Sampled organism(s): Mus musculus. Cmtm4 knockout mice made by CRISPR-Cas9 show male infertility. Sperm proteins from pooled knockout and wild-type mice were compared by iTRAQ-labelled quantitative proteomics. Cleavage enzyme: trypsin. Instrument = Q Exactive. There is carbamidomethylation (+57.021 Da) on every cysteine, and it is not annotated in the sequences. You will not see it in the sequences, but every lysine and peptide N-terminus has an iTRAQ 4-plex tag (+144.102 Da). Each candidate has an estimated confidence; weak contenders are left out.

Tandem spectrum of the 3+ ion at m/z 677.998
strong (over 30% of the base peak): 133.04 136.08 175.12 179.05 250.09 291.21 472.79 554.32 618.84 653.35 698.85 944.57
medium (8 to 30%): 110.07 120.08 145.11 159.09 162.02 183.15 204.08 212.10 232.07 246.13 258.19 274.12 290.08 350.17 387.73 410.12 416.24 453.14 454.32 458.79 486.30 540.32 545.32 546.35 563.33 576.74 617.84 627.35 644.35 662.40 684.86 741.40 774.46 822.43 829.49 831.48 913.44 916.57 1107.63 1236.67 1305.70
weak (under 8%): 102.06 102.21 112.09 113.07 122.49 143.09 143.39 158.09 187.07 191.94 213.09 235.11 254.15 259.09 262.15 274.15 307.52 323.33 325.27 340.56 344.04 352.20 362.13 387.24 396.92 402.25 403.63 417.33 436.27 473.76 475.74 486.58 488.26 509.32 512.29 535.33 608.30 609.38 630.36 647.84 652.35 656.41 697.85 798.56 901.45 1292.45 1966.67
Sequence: EKLDGLYECILCAC 99%
Modified residues: only the fixed ones
Bond coverage: 11 of 13
Source protein: Succinate dehydrogenase [ubiquinone] iron-sulfur subunit, mitochondrial (Sdhb, Q9CQA3)
Location: 180-193
Species: Mus musculus
Measured neutral mass: 2030.972 Da
Fragment assignments:
- 179.05: y1
- 618.84: b8^2+
- 133.04: Imm-C(cam)
- 698.85: b9^2+
- 250.09: y2
- 136.08: Imm-Y
- 472.79: b6^2+
- 944.57: b6
- 554.32: b7^2+
- 774.46: b4
- 1236.67: b8
- 145.11: whole tag
- 387.73: b4^2+
- 232.07: y2-18
- 831.48: b5
- 410.12: y3
- 416.24: b5^2+
- 545.32: b7-18^2+
- 453.14: internal YEC
- 1107.63: b7
- 916.57: a6
- 546.35: b2
- 274.15: b1
- 102.06: Imm-E